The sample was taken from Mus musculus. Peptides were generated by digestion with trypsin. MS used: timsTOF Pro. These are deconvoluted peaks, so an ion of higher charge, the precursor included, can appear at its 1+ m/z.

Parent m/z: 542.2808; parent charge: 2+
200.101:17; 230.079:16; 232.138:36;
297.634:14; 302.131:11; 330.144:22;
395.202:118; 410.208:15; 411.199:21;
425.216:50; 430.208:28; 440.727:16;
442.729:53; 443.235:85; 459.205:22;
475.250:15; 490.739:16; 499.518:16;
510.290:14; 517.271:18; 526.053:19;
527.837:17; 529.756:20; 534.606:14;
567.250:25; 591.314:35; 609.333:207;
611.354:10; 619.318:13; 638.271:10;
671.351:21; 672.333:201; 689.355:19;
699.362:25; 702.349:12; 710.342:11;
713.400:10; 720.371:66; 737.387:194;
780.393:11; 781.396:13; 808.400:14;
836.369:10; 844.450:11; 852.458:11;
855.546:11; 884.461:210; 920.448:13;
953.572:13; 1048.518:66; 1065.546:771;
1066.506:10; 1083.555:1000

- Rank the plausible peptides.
  1. QAFQK(+86.04)YGR, probability 90%

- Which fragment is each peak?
  200.101: b2, 232.138: y2, 330.144: b3-NH3, 395.202: y3, 442.729: y6(2+), 609.333: y4, 671.351: b5-H2O, 672.333: b5-NH3, 689.355: b5, 720.371: y5-NH3, 737.387: y5, 884.461: y6, 1083.555: prec

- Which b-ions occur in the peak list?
  b2 and b5.

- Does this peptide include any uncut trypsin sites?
  No missed sites.

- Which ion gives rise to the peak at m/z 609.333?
  m/z: 609.333 | Ion: y4 | Description: the last 4 residues (KYGR), charge 1+